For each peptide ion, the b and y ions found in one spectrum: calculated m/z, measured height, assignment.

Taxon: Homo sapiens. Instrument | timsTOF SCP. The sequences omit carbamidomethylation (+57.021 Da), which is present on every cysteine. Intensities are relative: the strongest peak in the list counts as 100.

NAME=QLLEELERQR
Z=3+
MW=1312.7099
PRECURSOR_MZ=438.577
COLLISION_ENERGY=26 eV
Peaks
303.178;26.9 y2
351.206;25.0 y5(2+)
415.728;12.1 y6(2+)
459.279;24.8 y3
480.249;67.0 y7(2+)
506.277;24.4 b8(2+)
536.791;100.0 y8(2+)
570.306;11.4 b9(2+)
588.321;8.6 y4
593.333;18.8 y9(2+)
830.448;17.7 y6
$$$$

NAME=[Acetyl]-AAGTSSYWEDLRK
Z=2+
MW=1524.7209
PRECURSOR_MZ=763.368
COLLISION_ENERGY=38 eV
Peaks
242.114;100.0 b3
303.214;48.3 y2
343.161;41.9 b4
416.298;88.8 y3
430.193;49.3 b5
517.225;35.6 b6
531.325;26.8 y4
660.367;55.1 y5
680.289;42.4 b7
846.447;72.2 y6
866.368;33.2 b8
995.411;41.0 b9
1009.510;31.7 y7
1096.542;33.2 y8
1183.574;48.8 y9
1284.622;30.7 y10
1341.643;41.5 y11
1412.680;29.3 y12
$$$$

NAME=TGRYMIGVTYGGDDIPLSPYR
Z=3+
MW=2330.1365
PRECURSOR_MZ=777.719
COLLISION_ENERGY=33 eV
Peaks
366.706;49.4 y6(2+)
390.197;55.3 b7(2+)
423.248;32.2 y7(2+)
435.235;27.1 y3
490.255;45.9 b9(2+)
522.267;34.9 y4
566.785;28.2 y10(2+)
600.298;82.8 b11(2+)
609.281;19.6 b5
628.808;21.6 b12(2+)
635.351;32.2 y5
676.828;33.7 y12(2+)
686.322;51.8 b13(2+)
722.365;27.1 b6
727.352;37.3 y13(2+)
732.404;100.0 y6
743.835;80.4 b14(2+)
779.387;41.6 b7
800.377;34.1 b15(2+)
845.488;24.3 y7
878.455;27.1 b8
905.446;32.2 b17(2+)
960.515;15.7 y8
979.503;23.5 b9
997.488;24.7 b19(2+)
1075.542;28.6 y9
1132.563;27.4 y10
1142.566;15.3 b10
1189.585;31.8 y11
1199.588;16.1 b11
1352.648;9.8 y12
1599.747;8.6 b15
$$$$

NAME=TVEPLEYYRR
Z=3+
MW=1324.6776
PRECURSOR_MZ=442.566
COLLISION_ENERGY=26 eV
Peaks
329.177;32.9 y4(2+)
330.166;53.9 b3
450.240;39.7 y6(2+)
498.767;100.0 y7(2+)
563.288;72.3 y8(2+)
612.822;29.3 y9(2+)
657.347;37.4 y4
786.389;18.4 y5
899.473;14.5 y6
$$$$

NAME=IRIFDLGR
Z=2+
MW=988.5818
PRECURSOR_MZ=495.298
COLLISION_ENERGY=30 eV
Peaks
270.192;33.7 b2
345.224;96.9 y3
383.277;30.6 b3
460.251;41.4 y4
530.345;37.9 b4
607.320;22.6 y5
645.372;100.0 b5
720.404;61.7 y6
758.456;26.8 b6
815.477;29.5 b7
876.505;27.6 y7
$$$$

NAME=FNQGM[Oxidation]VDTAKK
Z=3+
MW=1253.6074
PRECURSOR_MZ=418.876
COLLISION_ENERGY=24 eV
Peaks
331.198;97.7 y6(2+)
346.245;27.3 y3
390.177;52.3 b3
433.226;82.6 y8(2+)
447.199;67.4 b4
447.293;56.8 y4
497.255;46.2 y9(2+)
554.758;91.7 b10(2+)
562.320;100.0 y5
594.234;73.5 b5
661.388;66.7 y6
808.423;47.7 y7
865.445;52.3 y8
$$$$

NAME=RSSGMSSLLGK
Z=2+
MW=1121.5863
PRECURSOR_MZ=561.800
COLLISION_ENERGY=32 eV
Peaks
317.218;46.7 y3
519.234;65.7 b5
604.366;73.0 y6
606.266;40.9 b6
693.298;100.0 b7
806.383;68.6 b8
919.467;57.7 b9
976.488;21.2 b10
$$$$

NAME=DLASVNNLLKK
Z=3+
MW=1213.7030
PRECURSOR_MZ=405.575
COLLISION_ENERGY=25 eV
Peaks
275.208;37.1 y2
300.155;51.4 b3
414.769;75.0 y7(2+)
458.285;56.4 y8(2+)
493.803;100.0 y9(2+)
501.376;80.0 y4
615.419;55.7 y5
729.462;83.6 y6
828.530;40.0 y7
915.562;40.7 y8
$$$$

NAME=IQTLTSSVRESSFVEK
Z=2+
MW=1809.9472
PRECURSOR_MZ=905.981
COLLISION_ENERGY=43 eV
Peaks
276.155;67.9 y2
343.198;8.5 b3
557.329;71.7 b5
609.324;100.0 y5
825.399;62.3 y7
981.500;24.5 y8
986.563;50.0 b9
1080.568;43.4 y9
$$$$

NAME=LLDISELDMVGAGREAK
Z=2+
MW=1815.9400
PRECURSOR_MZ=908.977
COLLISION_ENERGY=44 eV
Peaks
342.202;100.0 b3
455.286;43.5 b4
542.318;41.5 b5
560.315;50.3 y5
631.352;20.4 y6
671.361;59.2 b6
688.374;68.7 y7
784.445;46.3 b7
787.442;33.3 y8
899.472;42.8 b8
918.483;45.6 y9
1030.513;6.8 b9
1033.510;36.1 y10
1146.594;75.5 y11
1275.636;36.7 y12
1314.661;6.1 b13
1362.668;51.0 y13
$$$$

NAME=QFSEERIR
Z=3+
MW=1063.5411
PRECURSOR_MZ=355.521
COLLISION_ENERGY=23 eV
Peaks
287.177;22.8 y4(2+)
288.203;34.9 y2
351.698;40.0 y5(2+)
395.214;100.0 y6(2+)
444.304;16.7 y3
468.749;28.3 y7(2+)
573.347;16.0 y4
702.389;18.7 y5
789.421;9.4 y6
$$$$

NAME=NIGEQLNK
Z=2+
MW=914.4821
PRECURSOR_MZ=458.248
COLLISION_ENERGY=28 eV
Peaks
261.156;39.1 y2
374.240;81.5 y3
502.298;28.8 y4
542.257;44.6 b5
631.341;25.5 y5
688.362;100.0 y6
769.384;46.2 b7
801.446;40.2 y7
$$$$

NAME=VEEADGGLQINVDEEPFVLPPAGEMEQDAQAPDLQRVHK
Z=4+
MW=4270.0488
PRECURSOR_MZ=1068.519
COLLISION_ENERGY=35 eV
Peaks
601.246;67.2 b6
771.352;25.6 b8
1109.039;100.0 y20(2+)
1469.675;7.2 b14
$$$$

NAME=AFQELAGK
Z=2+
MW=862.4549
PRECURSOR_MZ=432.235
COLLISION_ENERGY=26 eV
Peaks
347.171;21.5 b3
388.255;100.0 y4
476.214;6.3 b4
517.298;31.0 y5
645.357;36.1 y6
660.335;23.1 b6
717.357;31.3 b7
792.425;14.2 y7
$$$$